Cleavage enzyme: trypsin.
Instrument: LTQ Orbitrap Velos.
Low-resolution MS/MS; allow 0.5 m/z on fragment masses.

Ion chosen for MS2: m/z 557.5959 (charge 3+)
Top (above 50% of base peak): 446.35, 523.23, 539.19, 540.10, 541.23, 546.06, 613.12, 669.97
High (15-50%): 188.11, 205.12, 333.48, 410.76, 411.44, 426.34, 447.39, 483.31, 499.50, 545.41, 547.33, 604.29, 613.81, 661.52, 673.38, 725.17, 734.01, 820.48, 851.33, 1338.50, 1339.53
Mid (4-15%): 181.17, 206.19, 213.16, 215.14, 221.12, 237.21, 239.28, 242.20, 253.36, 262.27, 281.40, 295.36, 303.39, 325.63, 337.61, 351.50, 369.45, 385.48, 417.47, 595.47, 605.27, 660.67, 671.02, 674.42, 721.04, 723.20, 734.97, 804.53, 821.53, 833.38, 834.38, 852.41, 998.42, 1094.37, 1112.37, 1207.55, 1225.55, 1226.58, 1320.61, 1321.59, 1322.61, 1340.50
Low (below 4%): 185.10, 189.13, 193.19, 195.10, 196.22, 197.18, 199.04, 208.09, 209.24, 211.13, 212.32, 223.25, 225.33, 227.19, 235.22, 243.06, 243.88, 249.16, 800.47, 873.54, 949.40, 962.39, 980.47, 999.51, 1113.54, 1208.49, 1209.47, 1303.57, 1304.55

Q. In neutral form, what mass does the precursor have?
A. 1669.766 Da [(m/z − 1.00728) × 3].

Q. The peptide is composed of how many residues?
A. 13 residues in total.

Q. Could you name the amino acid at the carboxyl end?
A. Tryptophan, written W.

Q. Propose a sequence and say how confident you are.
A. ETTDM(ox)EQFNLLKW
Certainty: 0.99

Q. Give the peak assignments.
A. 205.12 y1, 333.48 y2, 446.35 y3, 673.38 y5, 820.48 y6, 410.76 y6(2+), 539.19 y8(2+), 721.04 y11(2+), 723.20 b6, 851.33 b7, 426.34 b7(2+), 998.42 b8, 499.50 b8(2+), 1112.37 b9, 1225.55 b10, 1338.50 b11, 669.97 b11(2+), 734.01 b12(2+), 213.16 b2-H2O, 833.38 b7-H2O, 980.47 b8-H2O, 1320.61 b11-H2O, 613.12 y9(2+) or b10(2+), 447.39 y3 isotope, 674.42 y5 isotope, 821.53 y6 isotope, 834.38 b7-H2O isotope, 852.41 b7 isotope, 999.51 b8 isotope, 1113.54 b9 isotope, 1226.58 b10 isotope, 1321.59 b11-H2O isotope

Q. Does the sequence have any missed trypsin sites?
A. 1; cleavage was missed after K12.

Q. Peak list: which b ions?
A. b6, b7, b8, b9, b10, b11 and b12.

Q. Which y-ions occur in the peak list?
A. y1, y2, y3, y5, y6, y8 and y11.

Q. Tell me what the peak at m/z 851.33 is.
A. Ion b7 is the peak at m/z 851.33: the first 7 residues (ETTDMEQ), charge 1+.